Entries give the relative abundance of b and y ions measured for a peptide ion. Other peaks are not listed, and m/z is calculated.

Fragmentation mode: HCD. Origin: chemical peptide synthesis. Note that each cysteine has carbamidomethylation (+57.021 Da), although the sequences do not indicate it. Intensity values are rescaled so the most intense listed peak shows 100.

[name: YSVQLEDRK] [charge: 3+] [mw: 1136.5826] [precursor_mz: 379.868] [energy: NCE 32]
# Ion m/z	Relative [%]	ion
147.113	9.1	y1
152.111	9.1	y2 2+
251.103	13.6	b2
303.214	54.5	y2
330.687	4.5	y5 2+
394.717	9.1	y6 2+
418.241	54.5	y3
444.251	4.5	y7 2+
487.767	9.1	y8 2+
547.283	77.3	y4
660.367	100.0	y5
788.426	68.2	y6
//

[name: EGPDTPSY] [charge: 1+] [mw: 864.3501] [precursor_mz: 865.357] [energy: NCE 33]
# Ion m/z	Relative [%]	ion
182.081	2.0	y1
187.071	2.0	b2
269.113	23.0	y2
284.124	3.0	b3
366.166	100.0	y3
399.151	5.0	b4
467.214	14.0	y4
500.199	12.0	b5
679.293	5.0	y6
684.284	2.0	b7
736.315	2.0	y7
//

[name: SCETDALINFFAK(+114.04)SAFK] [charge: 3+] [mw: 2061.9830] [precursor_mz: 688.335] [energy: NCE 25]
# Ion m/z	Relative [%]	ion
147.113	20.0	y1
248.070	63.0	b2
294.181	13.0	y2
365.218	6.0	y3
377.113	16.0	b3
452.250	18.0	y4
456.751	10.0	y7 2+
530.285	9.0	y8 2+
587.306	16.0	y9 2+
643.848	10.0	y10 2+
664.224	9.0	b6
694.388	16.0	y5
735.909	9.0	y12 2+
765.425	61.0	y6
777.308	39.0	b7
793.422	13.0	y13 2+
843.946	29.0	y14 2+
890.392	15.0	b8
908.467	100.0	y15 2+
912.494	48.0	y7
1004.435	16.0	b9
1059.562	27.0	y8
1173.605	50.0	y9
1286.689	14.0	y10
//

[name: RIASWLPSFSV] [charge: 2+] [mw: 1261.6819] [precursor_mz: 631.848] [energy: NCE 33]
# Ion m/z	Relative [%]	ion
118.086	7.0	y1
205.118	29.0	y2
307.674	2.0	b5 2+
341.230	2.0	b3
352.187	6.0	y3
364.216	3.0	b6 2+
428.262	2.0	b4
439.219	1.0	y4
536.271	22.0	y5
614.341	28.0	b5
649.356	2.0	y6
727.425	100.0	b6
911.510	24.0	b8
1058.578	16.0	b9
1145.610	4.0	b10
//

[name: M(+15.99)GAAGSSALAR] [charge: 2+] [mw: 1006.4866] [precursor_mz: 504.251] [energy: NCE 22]
# Ion m/z	Relative [%]	ion
175.119	4.0	y1
205.064	38.0	b2
246.156	5.0	y2
276.101	61.0	b3
347.138	35.0	b4
359.240	4.0	y3
402.222	2.0	y9 2+
404.160	7.0	b5
430.277	6.0	y4
491.192	3.0	b6
517.309	11.0	y5
604.341	15.0	y6
661.363	73.0	y7
732.400	100.0	y8
762.345	2.0	b9
803.437	16.0	y9
833.382	1.0	b10
860.458	11.0	y10
//

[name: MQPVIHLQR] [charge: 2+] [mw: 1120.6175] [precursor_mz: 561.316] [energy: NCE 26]
# Ion m/z	Relative [%]	ion
175.119	2.0	y1
260.106	38.0	b2
303.178	2.0	y2
333.706	2.0	y5 2+
416.262	3.0	y3
431.767	94.0	y7 2+
456.228	2.0	b4
553.320	13.0	y4
569.312	1.0	b5
666.405	12.0	y5
765.473	3.0	y6
862.526	100.0	y7
//

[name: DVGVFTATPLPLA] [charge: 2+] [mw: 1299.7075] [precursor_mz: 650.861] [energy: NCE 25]
# Ion m/z	Relative [%]	ion
203.139	7.0	y2
215.103	7.0	b2
272.124	22.0	b3
300.192	100.0	y3
371.193	24.0	b4
510.329	22.0	y5
518.261	7.0	b5
611.376	11.0	y6
619.309	17.0	b6
682.413	2.0	y7
690.346	7.0	b7
783.461	5.0	y8
791.393	15.0	b8
888.446	5.0	b9
930.529	13.0	y9
1001.530	31.0	b10
1098.583	4.0	b11
//

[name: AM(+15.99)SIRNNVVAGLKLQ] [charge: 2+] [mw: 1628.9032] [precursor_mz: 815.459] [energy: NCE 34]
# Ion m/z	Relative [%]	ion
147.076	52.5	y1
219.080	6.1	b2
260.160	42.4	y2
388.255	66.7	y3
402.195	20.2	b7 2+
451.729	43.4	b8 2+
501.263	14.1	b9 2+
501.340	6.1	y4
536.782	10.1	b10 2+
558.361	14.1	y5
565.293	14.1	b11 2+
629.398	16.2	y6
742.424	54.5	b14 2+
803.383	11.1	b7
902.451	31.3	b8
1001.520	40.4	b9
1072.557	37.4	b10
1129.578	69.7	b11
1242.662	100.0	b12
1370.757	7.1	b13
//

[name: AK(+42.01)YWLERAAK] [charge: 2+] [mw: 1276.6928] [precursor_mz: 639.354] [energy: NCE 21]
# Ion m/z	Relative [%]	ion
147.113	30.0	y1
218.150	13.0	y2
242.150	93.0	b2
289.187	5.0	y3
405.213	40.0	b3
445.288	26.0	y4
518.782	31.0	y8 2+
530.782	19.0	b8 2+
566.301	20.0	b9 2+
574.331	24.0	y5
591.293	13.0	b4
603.835	20.0	y9 2+
687.415	34.0	y6
704.377	3.0	b5
833.419	11.0	b6
873.494	51.0	y7
989.520	5.0	b7
1036.557	100.0	y8
1060.557	16.0	b8
1131.595	49.0	b9
//

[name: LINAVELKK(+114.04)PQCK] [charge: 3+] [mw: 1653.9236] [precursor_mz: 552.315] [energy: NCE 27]
# Ion m/z	Relative [%]	ion
147.113	1.0	y1
227.175	10.0	b2
307.143	1.0	y2
341.218	2.0	b3
412.255	1.0	b4
508.289	3.0	y7 2+
532.255	6.0	y4
572.811	5.0	y8 2+
622.345	11.0	y9 2+
657.864	14.0	y10 2+
714.885	100.0	y11 2+
771.427	15.0	y12 2+
774.393	4.0	y5
902.488	3.0	y6
1015.572	2.0	y7
1144.614	3.0	y8
//

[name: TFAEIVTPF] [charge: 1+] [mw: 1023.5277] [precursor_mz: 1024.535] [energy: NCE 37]
# Ion m/z	Relative [%]	ion
166.086	3.0	y1
249.123	100.0	b2
263.139	56.0	y2
320.160	90.0	b3
364.187	11.0	y3
449.203	71.0	b4
562.287	10.0	b5
661.356	1.0	b6
//

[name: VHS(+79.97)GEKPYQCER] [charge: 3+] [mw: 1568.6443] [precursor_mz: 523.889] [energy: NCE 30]
# Ion m/z	Relative [%]	ion
175.119	12.9	y1
237.135	100.0	b2
404.133	6.5	b3
408.176	6.5	b7 2+
426.687	64.5	y6 2+
489.708	6.5	b8 2+
583.767	32.2	y9 2+
590.197	19.4	b5
592.251	38.7	y4
667.266	83.9	y10 2+
718.292	12.9	b6
735.795	9.7	y11 2+
755.314	29.0	y5
852.367	83.9	y6
980.462	3.2	y7
//

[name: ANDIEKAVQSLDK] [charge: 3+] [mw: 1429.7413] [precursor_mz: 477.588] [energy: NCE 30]
# Ion m/z	Relative [%]	ion
147.113	32.0	y1
186.087	2.0	b2
262.140	42.0	y2
295.661	2.0	y5 2+
336.172	2.0	b6 2+
345.195	6.0	y6 2+
371.690	5.0	b7 2+
375.224	20.0	y3
444.761	6.0	y8 2+
462.256	83.0	y4
509.282	4.0	y9 2+
528.770	16.0	b10 2+
565.824	12.0	y10 2+
590.314	100.0	y5
623.338	20.0	y11 2+
671.336	15.0	b6
680.359	8.0	y12 2+
689.383	49.0	y6
742.373	49.0	b7
760.420	66.0	y7
841.441	6.0	b8
//

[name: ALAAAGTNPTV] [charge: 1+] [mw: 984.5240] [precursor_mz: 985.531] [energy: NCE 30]
# Ion m/z	Relative [%]	ion
219.134	11.0	y2
256.166	29.0	b3
316.187	100.0	y3
327.203	51.0	b4
398.240	28.0	b5
430.230	20.0	y4
455.261	16.0	b6
556.309	14.0	b7
670.352	15.0	b8
//